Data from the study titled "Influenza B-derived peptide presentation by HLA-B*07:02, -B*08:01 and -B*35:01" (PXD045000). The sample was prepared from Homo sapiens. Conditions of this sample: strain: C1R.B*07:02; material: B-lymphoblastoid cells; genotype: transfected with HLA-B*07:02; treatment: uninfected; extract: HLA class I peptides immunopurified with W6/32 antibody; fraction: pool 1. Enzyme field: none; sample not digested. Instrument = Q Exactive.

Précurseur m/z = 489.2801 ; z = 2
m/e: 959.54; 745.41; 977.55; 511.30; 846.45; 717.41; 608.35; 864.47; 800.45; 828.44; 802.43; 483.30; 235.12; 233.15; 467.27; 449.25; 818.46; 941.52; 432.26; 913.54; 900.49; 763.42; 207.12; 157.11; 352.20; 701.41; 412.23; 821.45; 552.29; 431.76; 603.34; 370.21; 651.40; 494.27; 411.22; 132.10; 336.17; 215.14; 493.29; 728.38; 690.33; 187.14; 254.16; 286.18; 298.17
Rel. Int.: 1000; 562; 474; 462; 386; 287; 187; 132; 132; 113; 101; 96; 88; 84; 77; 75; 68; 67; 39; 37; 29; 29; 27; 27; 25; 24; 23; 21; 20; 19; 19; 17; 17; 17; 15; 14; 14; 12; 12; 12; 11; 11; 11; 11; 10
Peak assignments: y_1 +L 132.10, y_2 +T 233.15, y_3 +H 370.21, y_8 821.45, b_2 +RP 254.16, b_4 +GT 412.23, b_5 +V 511.30, b_6 +P 608.35, b_7 +H 745.41, b_8 +T 846.45, y_2-H2O 215.14, y_3-H2O 352.20, y_4-H2O 449.25, b_5-H2O 493.29, b_5-NH3 494.27, b_7-NH3 728.38, b_8-H2O 828.44, a_5 483.30, a_7 717.41, a_8 818.46, p 977.55, internal PH-CO 207.12, internal PH 235.12, internal PHT 336.17
Call: RPGTVPHTL
Probability correct: 99%
Mods: none | Elemental formula: C43H72N14O12 | Intensity explained: 63% | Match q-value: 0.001 | Protein match: Autism susceptibility gene 2 protein (AUTS2, Q8WXX7) | Protein positions: 620-628 | Taxon: Homo sapiens | Observed mass: 976.546 Da